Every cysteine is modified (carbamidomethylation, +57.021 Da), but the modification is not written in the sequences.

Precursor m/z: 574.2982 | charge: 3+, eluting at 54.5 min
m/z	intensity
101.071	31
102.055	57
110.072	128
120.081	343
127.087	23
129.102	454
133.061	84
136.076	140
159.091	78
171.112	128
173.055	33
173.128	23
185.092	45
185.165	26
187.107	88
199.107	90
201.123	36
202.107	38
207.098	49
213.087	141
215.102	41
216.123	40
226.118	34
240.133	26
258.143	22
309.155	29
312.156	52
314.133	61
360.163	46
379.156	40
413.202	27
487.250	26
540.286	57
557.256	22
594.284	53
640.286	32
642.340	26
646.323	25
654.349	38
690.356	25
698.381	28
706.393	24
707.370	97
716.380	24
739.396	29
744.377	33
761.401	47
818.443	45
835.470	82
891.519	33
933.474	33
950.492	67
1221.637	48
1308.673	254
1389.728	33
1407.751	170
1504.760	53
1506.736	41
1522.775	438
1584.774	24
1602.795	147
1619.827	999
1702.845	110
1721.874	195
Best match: TPDVSSALDKLKEFGN
Posterior probability: 99%
Chemical formula: C75H121N19O27
Error: +2.8 ppm
Matched intensity: 66%
Protein: Apolipoprotein C-I (APOC1, P02654)
Species: Homo sapiens
Observed mass: 1719.873 Da
Order not fixed by the main ion series: S6-L8, K12-G15
Peak identities:
Imm-E	102.06
Imm-F	120.08
y1	133.06
a2	171.11
y2-NH3	173.06
PD-CO internal	185.09
VS internal	187.11
b2	199.11
PD internal	213.09
DV internal	215.10
KE-H2O internal	240.13
KE internal	258.14
PDV internal	312.16
b3	314.13
b4	413.20
PDVSSA internal	557.26
y5	594.28
b7-H2O	640.29
y12-NH3++	646.32
y6-NH3	690.36
y6	707.37
y7-NH3	818.44
y7	835.47
y8-NH3	933.47
y8	950.49
y11	1221.64
y12	1308.67
y13-H2O	1389.73
y13	1407.75
y14-H2O	1504.76
y14	1522.78
y15-NH3	1602.80
y15	1619.83

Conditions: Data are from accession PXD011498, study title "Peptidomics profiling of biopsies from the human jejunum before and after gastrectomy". Material from Homo sapiens was analysed. Conditions of this sample: material: jejunum biopsy tissue; extract: peptides, guanidine HCl homogenate, acetonitrile precipitation, HLB solid phase extraction, reduced and alkylated. Undigested sample; no protease applied. MS/MS acquired on Q Exactive.